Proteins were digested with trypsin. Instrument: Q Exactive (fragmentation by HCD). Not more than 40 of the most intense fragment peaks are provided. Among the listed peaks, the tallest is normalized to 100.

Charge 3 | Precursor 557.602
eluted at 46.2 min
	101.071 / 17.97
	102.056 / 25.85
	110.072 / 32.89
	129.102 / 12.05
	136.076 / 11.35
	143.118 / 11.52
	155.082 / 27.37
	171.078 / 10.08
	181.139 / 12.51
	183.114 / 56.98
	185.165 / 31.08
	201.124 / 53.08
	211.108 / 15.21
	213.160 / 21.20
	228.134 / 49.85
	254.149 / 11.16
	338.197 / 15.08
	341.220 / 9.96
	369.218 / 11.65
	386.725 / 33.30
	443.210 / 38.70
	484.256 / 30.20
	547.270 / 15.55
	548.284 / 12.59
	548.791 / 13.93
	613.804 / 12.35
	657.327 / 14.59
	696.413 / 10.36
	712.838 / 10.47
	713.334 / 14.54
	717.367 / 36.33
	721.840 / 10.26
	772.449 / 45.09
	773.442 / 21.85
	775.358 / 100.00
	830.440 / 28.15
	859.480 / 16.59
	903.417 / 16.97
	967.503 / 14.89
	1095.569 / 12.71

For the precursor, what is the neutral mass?
1669.784 Da, where the mass equals 3 times (m/z − 1.00728).

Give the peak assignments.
[(181.139, "y1 +R[+6.0201]"), (369.218, "y3 +ST"), (717.367, "y6 +NAY"), (830.440, "y7 +L"), (967.503, "y8 +H"), (484.256, "y8++"), (1095.569, "y10 +GA"), (548.284, "y10++"), (613.804, "y11++ +M"), (657.327, "y12++ +S"), (721.840, "y13++ +E"), (712.838, "y13-H2O++"), (713.334, "y13-NH3++"), (211.108, "b2-H2O"), (102.056, "a1"), (201.124, "a2"), (110.072, "imm(H)"), (136.076, "imm(Y)"), (548.791, "y10++ 13C")]

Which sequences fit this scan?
{"EVESMGAHLNAYSTR[+6.0201]": "very high"}

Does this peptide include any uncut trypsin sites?
No.

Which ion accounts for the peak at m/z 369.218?
The ion y3 gives the peak at m/z 369.218; it corresponds to the last 3 residues (STR), charge 1+.

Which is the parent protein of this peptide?
Cytochrome b-c1 complex subunit 1, mitochondrial (UQCRC1, P31930), residues 112 to 126.